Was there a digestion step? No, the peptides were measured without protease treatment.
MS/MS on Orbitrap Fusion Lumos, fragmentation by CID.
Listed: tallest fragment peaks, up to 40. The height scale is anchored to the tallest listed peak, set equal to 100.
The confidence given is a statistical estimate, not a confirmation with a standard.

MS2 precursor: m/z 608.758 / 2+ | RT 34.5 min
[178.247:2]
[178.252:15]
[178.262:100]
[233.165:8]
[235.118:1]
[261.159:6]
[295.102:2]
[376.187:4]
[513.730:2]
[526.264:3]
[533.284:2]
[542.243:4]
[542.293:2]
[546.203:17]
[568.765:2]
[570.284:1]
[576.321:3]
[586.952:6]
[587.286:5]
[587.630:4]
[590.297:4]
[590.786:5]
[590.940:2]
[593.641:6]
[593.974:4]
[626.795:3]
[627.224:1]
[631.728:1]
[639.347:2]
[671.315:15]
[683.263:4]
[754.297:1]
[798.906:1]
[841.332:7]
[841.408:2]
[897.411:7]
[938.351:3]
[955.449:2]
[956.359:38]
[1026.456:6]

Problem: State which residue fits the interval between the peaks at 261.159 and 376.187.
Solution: Gap: 115.028 | Match: aspartate (D) | Residue mass: 115.027

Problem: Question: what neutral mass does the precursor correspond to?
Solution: With 1.00728 as the proton mass, (m/z − 1.00728) × 2 = 1215.501 Da.

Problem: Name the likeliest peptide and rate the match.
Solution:
  LFDSAHPEEGD	99%

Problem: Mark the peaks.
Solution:
  233.165 a2
  235.118 int HP
  261.159 b2
  376.187 b3
  513.730 b9++
  542.243 b10++
  546.203 y5
  671.315 b6
  683.263 y6
  754.297 y7
  841.332 y8
  897.411 b8
  938.351 y9-H2O
  956.359 y9
  1026.456 b9